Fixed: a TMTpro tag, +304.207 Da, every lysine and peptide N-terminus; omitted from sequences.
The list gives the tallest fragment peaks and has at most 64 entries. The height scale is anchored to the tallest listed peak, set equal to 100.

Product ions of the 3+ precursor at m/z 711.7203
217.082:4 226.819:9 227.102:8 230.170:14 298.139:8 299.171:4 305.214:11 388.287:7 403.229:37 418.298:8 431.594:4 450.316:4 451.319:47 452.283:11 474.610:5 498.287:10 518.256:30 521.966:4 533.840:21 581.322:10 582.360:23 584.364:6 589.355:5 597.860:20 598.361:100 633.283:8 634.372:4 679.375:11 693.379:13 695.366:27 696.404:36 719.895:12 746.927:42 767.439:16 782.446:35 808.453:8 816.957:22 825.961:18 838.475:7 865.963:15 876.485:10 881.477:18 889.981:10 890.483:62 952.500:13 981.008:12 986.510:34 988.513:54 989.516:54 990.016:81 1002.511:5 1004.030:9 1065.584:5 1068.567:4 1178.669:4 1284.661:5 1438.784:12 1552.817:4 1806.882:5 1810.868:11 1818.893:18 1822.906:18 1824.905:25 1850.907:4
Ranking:
* FENPYLKDDVER | firm, 99%
PTMs: only the fixed ones
Molecular formula: C84[13C]14H151N19[15N]4O29
Matched intensity: 17%
Stretches of unproven order: P4-Y5, V10-R12
Interpreted peaks: 403.229 (y3), 518.256 (y4), 695.366 (b3), 865.963 (b9++), 1438.784 (y9), 719.895 (y9++), 452.283 (b1), 305.214 (whole tag), 581.322 (b2), 633.283 (y5), 808.453 (b8++), 1065.584 (y6), 1068.567 (b6), 1178.669 (y7), 1552.817 (y10)

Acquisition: Cleavage enzyme: trypsin. MS/MS acquired on Orbitrap Fusion Lumos.